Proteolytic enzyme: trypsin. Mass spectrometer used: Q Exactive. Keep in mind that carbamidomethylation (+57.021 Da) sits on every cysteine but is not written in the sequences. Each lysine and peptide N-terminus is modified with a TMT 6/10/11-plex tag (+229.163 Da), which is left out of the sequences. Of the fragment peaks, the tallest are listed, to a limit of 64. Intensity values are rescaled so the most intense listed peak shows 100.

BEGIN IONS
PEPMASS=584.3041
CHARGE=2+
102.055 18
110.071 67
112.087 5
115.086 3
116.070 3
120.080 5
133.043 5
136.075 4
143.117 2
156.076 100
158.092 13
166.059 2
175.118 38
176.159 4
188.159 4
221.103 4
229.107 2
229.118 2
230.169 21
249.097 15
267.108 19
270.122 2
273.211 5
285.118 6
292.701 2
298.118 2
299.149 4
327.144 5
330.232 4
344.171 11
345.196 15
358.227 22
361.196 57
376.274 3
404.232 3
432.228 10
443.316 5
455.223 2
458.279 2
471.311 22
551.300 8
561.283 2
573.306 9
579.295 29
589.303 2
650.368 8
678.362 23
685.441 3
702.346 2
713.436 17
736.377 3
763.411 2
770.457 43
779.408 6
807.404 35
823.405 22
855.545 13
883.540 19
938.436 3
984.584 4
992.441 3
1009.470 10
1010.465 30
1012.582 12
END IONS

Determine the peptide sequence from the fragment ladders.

The precursor's neutral mass is 1166.594 Da, given m/z 584.3041 and charge 2+.

y series, read from the C-terminus, beginning at water plus a proton (19.018):
y1 175.118: +156.100 = R
y2 361.196: +186.078 = W
y4 589.303: +228.107 = maybe D + L/I, or E + V, or M + P; order not shown
y5 736.377: +147.074 = F
y6 823.405: +87.028 = S
Remaining mass between the last y ion and MH+: 344.20 = D with the terminal +229.16

b series read N-terminus first; origin at a proton (1.007):
b1 345.196: +344.189 = D with the terminal +229.16
b2 432.228: +87.032 = S
b3 579.295: +147.067 = F
b4 678.362: +99.067 = V
b5 807.404: +129.042 = E
Subtract the last b ion from the whole peptide (MH+, less water): 342.19 = maybe R + W; order not shown

The sequence assigned to this spectrum is DSFVEWR, and its computed mass is 1166.592 Da.

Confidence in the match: confident, 99%
Ions assigned: 102.055 [E immonium], 112.087 [R-17 immonium], 120.080 [F immonium], 158.092 [y1-17], 175.118 [y1], 230.169 [cleaved tag], 344.171 [y2-17], 345.196 [b1], 361.196 [y2], 404.232 [a2], 432.228 [b2], 551.300 [a3], 561.283 [b3-18], 579.295 [b3], 589.303 [y4], 650.368 [a4], 678.362 [b4], 736.377 [y5], 779.408 [a5], 807.404 [b5], 823.405 [y6]